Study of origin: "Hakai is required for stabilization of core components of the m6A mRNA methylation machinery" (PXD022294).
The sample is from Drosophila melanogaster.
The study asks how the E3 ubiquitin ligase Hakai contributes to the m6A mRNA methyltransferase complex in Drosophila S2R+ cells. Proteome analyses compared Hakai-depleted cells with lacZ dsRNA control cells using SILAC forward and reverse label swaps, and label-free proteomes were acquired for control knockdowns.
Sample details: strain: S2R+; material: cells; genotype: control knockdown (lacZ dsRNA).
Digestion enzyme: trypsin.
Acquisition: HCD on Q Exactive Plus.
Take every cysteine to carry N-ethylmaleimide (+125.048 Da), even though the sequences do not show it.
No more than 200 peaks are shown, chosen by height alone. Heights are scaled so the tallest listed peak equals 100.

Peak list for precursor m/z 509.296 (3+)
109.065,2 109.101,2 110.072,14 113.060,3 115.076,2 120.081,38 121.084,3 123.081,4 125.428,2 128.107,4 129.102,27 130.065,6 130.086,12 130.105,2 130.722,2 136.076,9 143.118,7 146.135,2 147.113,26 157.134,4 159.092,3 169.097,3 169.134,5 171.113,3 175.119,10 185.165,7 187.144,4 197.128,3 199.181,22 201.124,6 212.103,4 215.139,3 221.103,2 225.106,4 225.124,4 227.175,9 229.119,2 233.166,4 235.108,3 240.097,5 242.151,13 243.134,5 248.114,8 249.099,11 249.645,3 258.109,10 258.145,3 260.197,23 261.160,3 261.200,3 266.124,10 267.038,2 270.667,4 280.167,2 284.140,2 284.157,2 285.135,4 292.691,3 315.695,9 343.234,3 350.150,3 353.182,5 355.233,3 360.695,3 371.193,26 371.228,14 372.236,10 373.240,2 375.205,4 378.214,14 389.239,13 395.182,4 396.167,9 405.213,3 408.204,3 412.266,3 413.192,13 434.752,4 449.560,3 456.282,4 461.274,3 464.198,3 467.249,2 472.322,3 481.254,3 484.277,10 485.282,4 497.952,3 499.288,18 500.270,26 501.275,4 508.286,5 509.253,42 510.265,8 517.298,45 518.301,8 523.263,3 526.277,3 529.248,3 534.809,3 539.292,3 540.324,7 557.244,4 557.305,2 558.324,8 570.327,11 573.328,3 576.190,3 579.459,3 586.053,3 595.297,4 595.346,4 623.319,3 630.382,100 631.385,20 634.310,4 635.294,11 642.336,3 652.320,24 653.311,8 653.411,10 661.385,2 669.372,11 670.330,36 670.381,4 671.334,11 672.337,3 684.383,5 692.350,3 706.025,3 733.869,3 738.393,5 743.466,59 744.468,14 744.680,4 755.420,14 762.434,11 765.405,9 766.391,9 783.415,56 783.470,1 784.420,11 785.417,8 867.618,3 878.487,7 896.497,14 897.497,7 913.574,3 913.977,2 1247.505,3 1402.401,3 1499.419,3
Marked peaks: 147.113 -> y1 | 260.197 -> y2 | 389.239 -> y3 | 517.298 -> y4 | 630.382 -> y5 | 315.695 -> y5(2+) | 743.466 -> y6 | 372.236 -> y6(2+) | 913.574 -> y8 | 266.124 -> b2 | 413.192 -> b3 | 526.277 -> b4 | 670.330 -> b6 | 783.415 -> b7 | 896.497 -> b8 | 129.102 -> y1-18 | 130.086 -> y1-17 | 371.228 -> y3-18 | 499.288 -> y4-18 | 500.270 -> y4-17 | 248.114 -> b2-18 | 249.099 -> b2-17 | 395.182 -> b3-18 | 396.167 -> b3-17 | 595.297 -> b5-18 | 652.320 -> b6-18 | 653.311 -> b6-17 | 765.405 -> b7-18 | 766.391 -> b7-17 | 878.487 -> b8-18 | 642.336 -> a6 | 755.420 -> a7 | 143.118 -> internal GL-28 | 171.113 -> internal GL | 199.181 -> internal LL-28 | 201.124 -> internal LS | 215.139 -> internal EL-28 | 225.124 -> internal EL-18 | 227.175 -> internal LL | 233.166 -> internal FL-28 | 240.097 -> internal QE-18 | 242.151 -> internal LQ | 243.134 -> internal EL | 258.109 -> internal QE | 258.145 -> internal LSG | 261.160 -> internal FL | 285.135 -> internal HF | 353.182 -> internal LQE-18 | 355.233 -> internal LLQ | 371.193 -> internal LQE | 405.213 -> internal FLSG | 484.277 -> internal LLQE | 110.072 -> imm H | 120.081 -> imm F | 121.084 -> imm F 13C | 130.105 -> y1-18 13C | 261.200 -> y2 13C | 485.282 -> internal LLQE 13C | 501.275 -> y4-17 13C | 518.301 -> y4 13C | 631.385 -> y5 13C | 671.334 -> b6 13C | 672.337 -> b6 13C2 | 744.468 -> y6 13C | 784.420 -> b7 13C | 785.417 -> b7 13C2 | 897.497 -> b8 13C
Top hit: QHFLSGLLLQELK
Estimated confidence: 0.99
PTMs: none
Explained intensity: 71%
Bond coverage: 11 of 12
Protein match: Zizimin, isoform K (Ziz, M9PCG3)
Location: 1270-1282
Precursor neutral mass: 1524.866 Da
Order not fixed by the main ion series: Q1-H2